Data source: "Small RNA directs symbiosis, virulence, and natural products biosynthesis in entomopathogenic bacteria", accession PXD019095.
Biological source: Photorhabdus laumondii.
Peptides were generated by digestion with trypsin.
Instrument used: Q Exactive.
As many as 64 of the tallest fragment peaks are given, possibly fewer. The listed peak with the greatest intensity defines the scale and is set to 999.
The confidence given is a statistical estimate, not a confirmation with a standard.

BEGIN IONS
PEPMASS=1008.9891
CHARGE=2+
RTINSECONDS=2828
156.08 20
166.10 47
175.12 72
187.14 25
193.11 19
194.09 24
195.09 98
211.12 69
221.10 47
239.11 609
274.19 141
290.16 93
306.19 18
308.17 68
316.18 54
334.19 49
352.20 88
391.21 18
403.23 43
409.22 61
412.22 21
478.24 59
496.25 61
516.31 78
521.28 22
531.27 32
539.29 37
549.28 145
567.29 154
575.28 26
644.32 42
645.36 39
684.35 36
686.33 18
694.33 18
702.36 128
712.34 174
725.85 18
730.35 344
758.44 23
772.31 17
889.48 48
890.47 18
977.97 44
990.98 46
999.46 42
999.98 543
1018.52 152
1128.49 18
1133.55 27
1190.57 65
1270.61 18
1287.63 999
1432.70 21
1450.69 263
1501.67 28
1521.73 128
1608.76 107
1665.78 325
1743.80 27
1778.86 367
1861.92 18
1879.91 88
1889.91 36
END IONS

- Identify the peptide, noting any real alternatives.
  HTIGSAYPGDEMLEIEVR, 99%

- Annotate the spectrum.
  y1 175.12, a2 211.12, b2-H2O 221.10, b2 239.11, y2 274.19, b3-H2O 334.19, b3 352.20, b4-H2O 391.21, y3 403.23, b4 409.22, b5-H2O 478.24, b5 496.25, y4 516.31, a6 539.29, b6-H2O 549.28, b6 567.29, y11²⁺ 644.32, y5 645.36, a7 702.36, b7-H2O 712.34, y12²⁺ 725.85, b7 730.35, y6 758.44, y7 889.48, y7 iso1 890.47, b10 999.46, p-H2O²⁺ 999.98, y8 1018.52, b11 1128.49, y9 1133.55, y10 1190.57, y11-NH3 1270.61, y11 1287.63, y12 1450.69, b14 1501.67, y13 1521.73, y14 1608.76, y15 1665.78, b16 1743.80, y16 1778.86, y17-H2O 1861.92, y17 1879.91

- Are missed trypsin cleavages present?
  None.

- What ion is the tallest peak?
  Identity of m/z 1287.63: y11 - the last 11 residues (PGDEMLEIEVR), charge 1+.